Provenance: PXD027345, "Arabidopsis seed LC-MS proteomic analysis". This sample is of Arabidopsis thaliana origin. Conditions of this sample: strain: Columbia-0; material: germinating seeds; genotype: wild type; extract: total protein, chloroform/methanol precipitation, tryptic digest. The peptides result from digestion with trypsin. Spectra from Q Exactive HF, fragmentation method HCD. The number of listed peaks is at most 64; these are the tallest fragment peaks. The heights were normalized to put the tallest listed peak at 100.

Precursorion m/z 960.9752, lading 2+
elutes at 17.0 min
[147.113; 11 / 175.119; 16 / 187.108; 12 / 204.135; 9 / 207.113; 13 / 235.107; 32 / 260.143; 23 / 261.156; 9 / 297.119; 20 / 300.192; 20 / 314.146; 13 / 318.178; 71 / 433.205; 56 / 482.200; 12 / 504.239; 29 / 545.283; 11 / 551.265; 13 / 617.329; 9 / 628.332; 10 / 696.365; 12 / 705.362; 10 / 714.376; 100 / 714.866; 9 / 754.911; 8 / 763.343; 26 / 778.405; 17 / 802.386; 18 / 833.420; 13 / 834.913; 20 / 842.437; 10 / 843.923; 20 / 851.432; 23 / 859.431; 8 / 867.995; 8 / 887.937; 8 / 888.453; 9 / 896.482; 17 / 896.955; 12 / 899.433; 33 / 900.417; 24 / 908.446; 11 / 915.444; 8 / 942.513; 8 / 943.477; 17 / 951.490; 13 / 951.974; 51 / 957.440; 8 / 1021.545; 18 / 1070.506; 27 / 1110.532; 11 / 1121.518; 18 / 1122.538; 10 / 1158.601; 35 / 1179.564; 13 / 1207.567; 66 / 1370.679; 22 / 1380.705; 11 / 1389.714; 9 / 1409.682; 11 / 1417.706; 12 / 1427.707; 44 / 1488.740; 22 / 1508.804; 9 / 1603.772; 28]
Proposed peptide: AYMKGPDHGIHPLAN[Deamidated]GGGK (very high, 99%)
Mods: deamidation on N15; Chemical formula: C84H129N25O25S; Calculated mass: 1919.9312 Da; Mass error: +2.4 ppm; Explained intensity: 67%; Taxon: Arabidopsis thaliana
Peak assignments:
m/z 147.113: y1
m/z 187.108: y2-NH3
m/z 204.135: y2
m/z 207.113: a2
m/z 235.107: b2
m/z 260.143: internal-MK
m/z 261.156: y3
m/z 318.178: y4
m/z 433.205: y5
m/z 504.239: y6
m/z 551.265: b5
m/z 617.329: y7
m/z 714.376: y8
m/z 763.343: b7
m/z 778.405: y16++
m/z 802.386: b15++
m/z 834.913: y17-H2O++
m/z 843.923: y17++
m/z 851.432: y9
m/z 951.974: prec-H2O++
m/z 1021.545: y11
m/z 1070.506: b10
m/z 1158.601: y12
m/z 1207.567: b11
m/z 1370.679: y14
m/z 1389.714: a13
m/z 1409.682: y15-H2O
m/z 1417.706: b13
m/z 1427.707: y15
m/z 1488.740: b14
m/z 1603.772: b15